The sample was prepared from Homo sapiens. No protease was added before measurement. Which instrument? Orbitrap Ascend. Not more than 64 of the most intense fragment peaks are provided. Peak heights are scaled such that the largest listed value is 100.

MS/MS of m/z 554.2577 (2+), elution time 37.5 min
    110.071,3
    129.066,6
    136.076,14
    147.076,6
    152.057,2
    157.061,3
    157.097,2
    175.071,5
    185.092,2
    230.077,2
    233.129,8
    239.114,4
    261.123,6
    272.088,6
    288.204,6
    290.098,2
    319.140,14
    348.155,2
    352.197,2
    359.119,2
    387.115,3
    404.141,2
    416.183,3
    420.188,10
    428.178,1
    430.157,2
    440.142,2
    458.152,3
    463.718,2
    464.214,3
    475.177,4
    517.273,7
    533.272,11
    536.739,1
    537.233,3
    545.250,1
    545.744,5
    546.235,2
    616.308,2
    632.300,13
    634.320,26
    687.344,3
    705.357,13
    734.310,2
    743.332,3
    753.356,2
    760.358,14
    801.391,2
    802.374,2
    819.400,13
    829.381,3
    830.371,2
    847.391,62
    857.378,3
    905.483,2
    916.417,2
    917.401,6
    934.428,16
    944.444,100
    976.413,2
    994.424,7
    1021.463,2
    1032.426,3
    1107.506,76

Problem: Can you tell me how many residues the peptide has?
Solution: Its length is 9 residues.

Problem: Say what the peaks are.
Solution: 944.44 = y8; 1107.51 = precursor; 847.39 = y7; 136.08 = imm Y; 760.36 = y6; 632.30 = y5; 233.13 = a2; 517.27 = y4; 288.20 = y2; 261.12 = b2; 545.74 = precursor-NH3++; 743.33 = y6-NH3; 829.38 = y7-H2O; 464.21 = y8-NH3++; 157.10 = PS-CO internal; 976.41 = b8; 185.09 = PS internal; 230.08 = DN internal; 830.37 = y7-NH3; 348.16 = b3; 463.72 = y8-H2O++; 545.25 = precursor-H2O++; 428.18 = PSQD internal

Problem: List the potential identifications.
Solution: {"YPSQDNDRL": "99%"}
Likely interfering peptide: SSDNATLTHY [z=2] - 175.07 = b2; 290.10 = b3; 319.14 = y2; 404.14 = b4; 420.19 = y3; 475.18 = b5; 533.27 = y4; 634.32 = y5; 705.36 = y6; 819.40 = y7; 934.43 = y8; 1021.46 = y9